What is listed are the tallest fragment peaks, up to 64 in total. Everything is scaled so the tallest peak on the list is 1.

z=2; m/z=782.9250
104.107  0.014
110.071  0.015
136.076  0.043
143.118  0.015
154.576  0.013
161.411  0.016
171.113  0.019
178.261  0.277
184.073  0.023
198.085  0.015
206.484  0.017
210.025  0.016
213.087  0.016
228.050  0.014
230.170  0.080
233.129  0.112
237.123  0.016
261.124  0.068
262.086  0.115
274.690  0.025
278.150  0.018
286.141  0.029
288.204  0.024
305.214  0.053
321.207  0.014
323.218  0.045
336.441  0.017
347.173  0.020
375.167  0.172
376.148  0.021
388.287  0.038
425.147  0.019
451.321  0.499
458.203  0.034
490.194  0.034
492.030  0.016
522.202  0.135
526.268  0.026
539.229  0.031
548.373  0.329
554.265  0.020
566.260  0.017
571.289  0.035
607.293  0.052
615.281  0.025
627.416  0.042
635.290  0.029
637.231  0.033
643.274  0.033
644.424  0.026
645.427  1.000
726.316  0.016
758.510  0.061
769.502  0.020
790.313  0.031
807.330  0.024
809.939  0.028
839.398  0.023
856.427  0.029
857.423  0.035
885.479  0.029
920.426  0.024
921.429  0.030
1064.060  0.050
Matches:
* GLDPYNM(ox)LPPK(tmtpro) | 98%
Elemental formula: C65[13C]7H114N14[15N]2O20S; Theoretical neutral mass: 1563.8292 Da; Precursor mass error: +4.0 ppm; Intensity explained: 70%; Neutral mass: 1563.835 Da
Peak annotations:
* 136.076 = Imm-Y
* 143.118 = a2
* 171.113 = b2
* 213.087 = int. DP
* 233.129 = int. PY-CO
* 261.124 = int. PY
* 262.086 = int. NM(ox)
* 286.141 = b3
* 305.214 = whole tag
* 375.167 = int. PYN
* 376.148 = int. DPY
* 425.147 = int. YNM(ox)
* 451.321 = y1
* 490.194 = int. DPYN
* 522.202 = int. PYNM(ox)
* 548.373 = y2
* 627.416 = y3-H2O
* 635.290 = int. PYNM(ox)L
* 643.274 = b6-NH3
* 645.427 = y3
* 758.510 = y4
* 790.313 = b7-NH3
* 807.330 = b7
* 856.427 = b8-CH4SO
* 920.426 = b8

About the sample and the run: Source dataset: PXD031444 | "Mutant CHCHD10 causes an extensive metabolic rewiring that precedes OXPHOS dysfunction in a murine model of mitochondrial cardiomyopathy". The material is from Mus musculus. Experimental condition: material: heart. The sample was digested using trypsin. The measurements used Orbitrap Fusion Lumos as the mass spectrometer and HCD for fragmentation.